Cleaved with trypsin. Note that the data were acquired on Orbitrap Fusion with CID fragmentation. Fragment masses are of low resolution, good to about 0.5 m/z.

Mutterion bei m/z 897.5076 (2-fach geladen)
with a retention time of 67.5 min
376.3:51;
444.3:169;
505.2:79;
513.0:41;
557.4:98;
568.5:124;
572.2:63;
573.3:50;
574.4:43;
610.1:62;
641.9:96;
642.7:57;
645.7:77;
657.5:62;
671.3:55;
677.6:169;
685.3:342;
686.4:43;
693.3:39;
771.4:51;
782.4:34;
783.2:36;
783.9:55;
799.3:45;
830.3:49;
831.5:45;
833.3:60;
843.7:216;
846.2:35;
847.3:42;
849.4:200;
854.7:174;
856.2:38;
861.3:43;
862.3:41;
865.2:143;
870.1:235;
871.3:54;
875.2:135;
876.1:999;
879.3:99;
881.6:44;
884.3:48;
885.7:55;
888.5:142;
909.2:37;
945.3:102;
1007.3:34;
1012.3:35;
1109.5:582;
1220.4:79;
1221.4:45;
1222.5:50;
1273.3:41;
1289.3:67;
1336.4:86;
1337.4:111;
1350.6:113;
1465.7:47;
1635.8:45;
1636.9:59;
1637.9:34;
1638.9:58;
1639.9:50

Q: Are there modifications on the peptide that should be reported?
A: Yes. Modification(s): a TMT 6/10/11-plex tag on the N-terminus and a TMT 6/10/11-plex tag on K12.

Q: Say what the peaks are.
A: y1 at 376.3, y6 at 849.4, y7 at 1012.3, y8 at 1109.5, y10 at 1350.6, y11 at 1465.7, b2 at 444.3, b3 at 557.4, b4 at 685.3, b5 at 782.4, b6 at 945.3, precursor-H2O++ at 888.5, b4 M+1 at 686.4

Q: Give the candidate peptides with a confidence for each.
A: (tmt)-VDLQPYPTSSTK(tmt), probability 99%

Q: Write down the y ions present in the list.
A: y1, y6, y7, y8, y10 and y11.

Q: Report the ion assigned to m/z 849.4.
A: The signal at m/z 849.4 is annotated y6: the last 6 residues (PTSSTK), charge 1+.